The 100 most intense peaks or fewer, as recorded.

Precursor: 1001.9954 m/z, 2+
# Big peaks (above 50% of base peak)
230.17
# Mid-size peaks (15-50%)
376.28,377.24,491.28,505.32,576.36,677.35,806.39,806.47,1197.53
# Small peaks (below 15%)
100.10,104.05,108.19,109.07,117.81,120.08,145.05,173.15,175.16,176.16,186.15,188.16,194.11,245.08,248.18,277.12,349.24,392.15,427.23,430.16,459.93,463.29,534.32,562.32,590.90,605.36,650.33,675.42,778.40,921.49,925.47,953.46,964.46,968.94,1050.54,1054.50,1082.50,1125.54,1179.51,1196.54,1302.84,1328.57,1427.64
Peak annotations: 376.28: y1 +K[+229.1629] | 505.32: y2 +E | 576.36: y3 +A | 675.42: y4 +V | 806.47: y5 +M | 921.49: y6 +D | 1050.54: y7 +E | 377.24: b1 +[+229.1629]-F | 491.28: b2 +N | 562.32: b3 +A | 677.35: b4 +D | 806.39: b5 +E | 953.46: b6 +F | 1082.50: b7 +E | 1197.53: b8 +D | 1328.57: b9 +M | 1427.64: b10 +V | 1179.51: b8-H2O | 349.24: a1 | 463.29: a2 | 534.32: a3 | 778.40: a5 | 925.47: a6 | 1054.50: a7 | 245.08: int. DE | 277.12: int. EF | 392.15: int. DEF | 430.16: int. NADE | 104.05: immonium M | 120.08: immonium F | 230.17: intact tag
Peptide call: [+229.1629]-FNADEFEDMVAEK[+229.1629] [99%]
Elemental formula: C83[13C]8H137N17[15N]2O29S; Calculated monoisotopic mass: 2001.9759 Da; Precursor error: +0.2 ppm; Bonds covered: 12 of 12; Taxon: Homo sapiens

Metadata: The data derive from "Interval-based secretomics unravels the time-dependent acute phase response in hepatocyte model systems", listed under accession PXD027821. Sample species: Homo sapiens. Sample conditions: material: secretome (cell culture supernatant). The proteins were cleaved with trypsin. The instrument was Q Exactive.